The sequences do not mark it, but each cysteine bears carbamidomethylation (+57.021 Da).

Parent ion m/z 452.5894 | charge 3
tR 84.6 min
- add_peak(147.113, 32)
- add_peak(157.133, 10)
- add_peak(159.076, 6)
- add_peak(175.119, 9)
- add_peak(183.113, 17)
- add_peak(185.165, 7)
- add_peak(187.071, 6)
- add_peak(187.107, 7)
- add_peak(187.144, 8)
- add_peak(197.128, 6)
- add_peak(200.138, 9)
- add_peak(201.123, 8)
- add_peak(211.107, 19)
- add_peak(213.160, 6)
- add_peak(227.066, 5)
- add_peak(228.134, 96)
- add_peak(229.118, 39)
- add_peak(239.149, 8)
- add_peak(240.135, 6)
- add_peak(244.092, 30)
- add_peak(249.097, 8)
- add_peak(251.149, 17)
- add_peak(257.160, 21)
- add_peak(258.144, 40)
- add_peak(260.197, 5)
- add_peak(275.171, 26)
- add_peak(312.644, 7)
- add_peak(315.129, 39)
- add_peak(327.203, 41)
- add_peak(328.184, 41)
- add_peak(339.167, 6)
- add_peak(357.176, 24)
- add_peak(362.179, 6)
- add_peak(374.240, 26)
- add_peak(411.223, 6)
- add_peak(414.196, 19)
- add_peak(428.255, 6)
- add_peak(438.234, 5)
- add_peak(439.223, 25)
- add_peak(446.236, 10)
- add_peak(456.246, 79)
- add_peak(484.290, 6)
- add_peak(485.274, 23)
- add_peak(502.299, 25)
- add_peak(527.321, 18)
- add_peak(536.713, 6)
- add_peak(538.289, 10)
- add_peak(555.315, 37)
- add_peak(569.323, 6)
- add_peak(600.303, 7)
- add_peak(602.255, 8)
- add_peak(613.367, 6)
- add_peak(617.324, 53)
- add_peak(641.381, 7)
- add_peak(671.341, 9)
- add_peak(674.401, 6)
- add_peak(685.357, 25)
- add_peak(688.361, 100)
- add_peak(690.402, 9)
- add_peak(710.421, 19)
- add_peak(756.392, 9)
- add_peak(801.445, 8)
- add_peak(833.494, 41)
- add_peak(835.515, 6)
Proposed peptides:
1. VQVEVLADQVQK	99%
Chemical formula: C59H102N16O20
Error: +0.5 ppm
Explained intensity: 77%
From protein: DUF2796 domain-containing protein (B9G79_13115, A0A1Z3NAG2)
Position in protein: 140-151
Protein's organism: Bdellovibrio bacteriovorus
Precursor neutral mass: 1354.746 Da
Stretches of unproven order: V1-Q2
Peaks accounted for:
- add_peak(147.113, 32) <y1>
- add_peak(157.133, 10) <none>
- add_peak(159.076, 6) <internal AD-CO>
- add_peak(175.119, 9) <none>
- add_peak(183.113, 17) <none>
- add_peak(185.165, 7) <internal VL-CO>
- add_peak(187.071, 6) <internal AD>
- add_peak(187.107, 7) <none>
- add_peak(187.144, 8) <none>
- add_peak(197.128, 6) <none>
- add_peak(200.138, 9) <a2>
- add_peak(201.123, 8) <internal VE-CO>
- add_peak(211.107, 19) <b2-NH3>
- add_peak(213.160, 6) <internal VL>
- add_peak(227.066, 5) <none>
- add_peak(228.134, 96) <b2>
- add_peak(229.118, 39) <internal VE>
- add_peak(239.149, 8) <none>
- add_peak(240.135, 6) <none>
- add_peak(244.092, 30) <internal DQ>
- add_peak(249.097, 8) <none>
- add_peak(251.149, 17) <none>
- add_peak(257.160, 21) <y2-H2O>
- add_peak(258.144, 40) <y2-NH3>
- add_peak(260.197, 5) <none>
- add_peak(275.171, 26) <y2>
- add_peak(312.644, 7) <none>
- add_peak(315.129, 39) <internal ADQ>
- add_peak(327.203, 41) <b3>
- add_peak(328.184, 41) <internal VEV>
- add_peak(339.167, 6) <internal QVE-H2O>
- add_peak(357.176, 24) <internal QVE>
- add_peak(362.179, 6) <none>
- add_peak(374.240, 26) <y3>
- add_peak(411.223, 6) <none>
- add_peak(414.196, 19) <internal ADQV>
- add_peak(428.255, 6) <none>
- add_peak(438.234, 5) <b4-H2O>
- add_peak(439.223, 25) <b4-NH3>
- add_peak(446.236, 10) <none>
- add_peak(456.246, 79) <b4>
- add_peak(484.290, 6) <y4-H2O>
- add_peak(485.274, 23) <y4-NH3>
- add_peak(502.299, 25) <y4>
- add_peak(527.321, 18) <a5>
- add_peak(536.713, 6) <none>
- add_peak(538.289, 10) <b5-NH3>
- add_peak(555.315, 37) <b5>
- add_peak(569.323, 6) <none>
- add_peak(600.303, 7) <y5-NH3>
- add_peak(602.255, 8) <none>
- add_peak(613.367, 6) <none>
- add_peak(617.324, 53) <y5>
- add_peak(641.381, 7) <none>
- add_peak(671.341, 9) <y6-NH3>
- add_peak(674.401, 6) <none>
- add_peak(685.357, 25) <none>
- add_peak(688.361, 100) <y6>
- add_peak(690.402, 9) <none>
- add_peak(710.421, 19) <none>
- add_peak(756.392, 9) <none>
- add_peak(801.445, 8) <y7>
- add_peak(833.494, 41) <none>
- add_peak(835.515, 6) <none>

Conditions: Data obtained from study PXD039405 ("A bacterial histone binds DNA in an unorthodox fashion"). Conditions of this sample: organism: Bdellovibrio bacteriovorus; material: cells; extract: whole cell extract; method: Q Exactive, HCD, 120 min gradient. Enzymatic digestion was performed using trypsin. Note that fragmentation was by HCD.